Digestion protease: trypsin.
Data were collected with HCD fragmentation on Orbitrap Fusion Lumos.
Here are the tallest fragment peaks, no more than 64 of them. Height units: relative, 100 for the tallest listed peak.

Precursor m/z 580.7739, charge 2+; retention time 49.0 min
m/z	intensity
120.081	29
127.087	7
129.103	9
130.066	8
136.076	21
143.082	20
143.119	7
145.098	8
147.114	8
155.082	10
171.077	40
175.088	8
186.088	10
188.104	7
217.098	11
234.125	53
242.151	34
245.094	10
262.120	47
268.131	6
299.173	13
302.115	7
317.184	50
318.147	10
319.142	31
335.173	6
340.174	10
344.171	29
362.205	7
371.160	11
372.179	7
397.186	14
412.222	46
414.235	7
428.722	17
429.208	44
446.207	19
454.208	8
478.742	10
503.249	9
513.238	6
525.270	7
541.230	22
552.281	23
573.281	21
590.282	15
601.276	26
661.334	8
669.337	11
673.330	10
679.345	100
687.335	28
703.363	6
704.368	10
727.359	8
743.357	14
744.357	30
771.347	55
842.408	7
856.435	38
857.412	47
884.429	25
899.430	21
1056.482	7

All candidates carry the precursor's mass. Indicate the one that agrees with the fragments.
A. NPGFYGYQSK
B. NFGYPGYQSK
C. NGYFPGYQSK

Which one? B, NFGYPGYQSK. Matched ions (b and y): 3 for A, 9 for B and 5 for C.

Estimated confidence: confident, 99%
Ion assignments: 120.081 (imm. F), 129.103 (y1-H2O), 136.076 (imm. Y), 147.114 (y1), 234.125 (a2), 245.094 (b2-NH3), 262.120 (b2), 302.115 (b3-NH3), 318.147 (internal-GYP), 319.142 (b3), 340.174 (y6++), 362.205 (y3), 446.207 (internal-PGYQ), 525.270 (y4), 661.334 (y6-H2O), 679.345 (y6), 842.408 (y7), 899.430 (y8)